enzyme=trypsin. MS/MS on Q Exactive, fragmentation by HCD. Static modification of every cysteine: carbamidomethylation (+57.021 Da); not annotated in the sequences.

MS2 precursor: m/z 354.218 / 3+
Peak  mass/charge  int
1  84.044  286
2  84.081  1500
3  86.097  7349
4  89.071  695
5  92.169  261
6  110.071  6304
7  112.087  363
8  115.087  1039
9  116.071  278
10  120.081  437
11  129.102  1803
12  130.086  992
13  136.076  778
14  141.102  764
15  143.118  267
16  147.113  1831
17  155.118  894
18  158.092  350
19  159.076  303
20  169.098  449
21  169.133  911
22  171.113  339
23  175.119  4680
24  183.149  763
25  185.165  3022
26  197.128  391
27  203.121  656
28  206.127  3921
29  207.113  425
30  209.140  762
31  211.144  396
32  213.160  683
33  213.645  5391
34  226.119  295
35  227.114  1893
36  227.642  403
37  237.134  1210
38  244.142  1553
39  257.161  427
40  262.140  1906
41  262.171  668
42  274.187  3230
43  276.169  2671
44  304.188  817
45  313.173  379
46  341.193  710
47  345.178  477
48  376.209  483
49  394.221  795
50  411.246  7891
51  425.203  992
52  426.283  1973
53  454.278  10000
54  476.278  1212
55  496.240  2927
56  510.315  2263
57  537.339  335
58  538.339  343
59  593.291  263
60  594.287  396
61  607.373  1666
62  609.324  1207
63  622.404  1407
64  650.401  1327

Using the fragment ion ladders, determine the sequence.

Precursor record: m/z 354.218 | charge 3+ | neutral mass 1059.632 Da.

y ions read from the C-terminal end; the starting point is water plus a proton (19.018):
y1 175.119: +156.101 = R
y2 274.187: +99.068 = V
y3 411.246: +137.059 = H
y4 510.315: +99.069 = V
y5 607.373: +97.058 = P
How far from the last y ion to MH+? 453.27 = a gap, not read here

Reading the b ions from the N-terminus, with a proton (1.007) as the start:
b2 244.142: +243.135 = a gap that may be D + K, or R + S (this step gives no order)
b3 341.193: +97.051 = P
b4 454.278: +113.085 = L/I
b6 650.401: +196.123 = a gap that may be P + V (this step gives no order)
The whole peptide (MH+ - H2O) lies 392.23 above the last b ion, matching a gap, not read here

Partial sequence: <243.135>PLPVHVR. L = Leu or Ile.

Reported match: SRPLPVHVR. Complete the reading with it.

243.135 Da is SR, whose residues add up to 243.133.
Calculated mass 1059.630 Da; observed 1059.632 Da.

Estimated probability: 99%
Labelled peaks: 175.12 -> y1, 274.19 -> y2, 411.25 -> y3, 206.13 -> y3(2+), 510.32 -> y4, 607.37 -> y5, 304.19 -> y5(2+), 244.14 -> b2, 341.19 -> b3, 454.28 -> b4, 227.64 -> b4(2+), 276.17 -> b5(2+), 650.40 -> b6, 158.09 -> y1-NH3, 257.16 -> y2-NH3, 394.22 -> y3-NH3, 227.11 -> b2-NH3, 426.28 -> a4, 622.40 -> a6, 169.13 -> internal PV-CO, 183.15 -> internal PL-CO, 197.13 -> internal PV, 209.14 -> internal VH-CO, 211.14 -> internal PL, 237.13 -> internal VH, 86.10 -> immonium L/I, 110.07 -> immonium H, 112.09 -> immonium R-NH3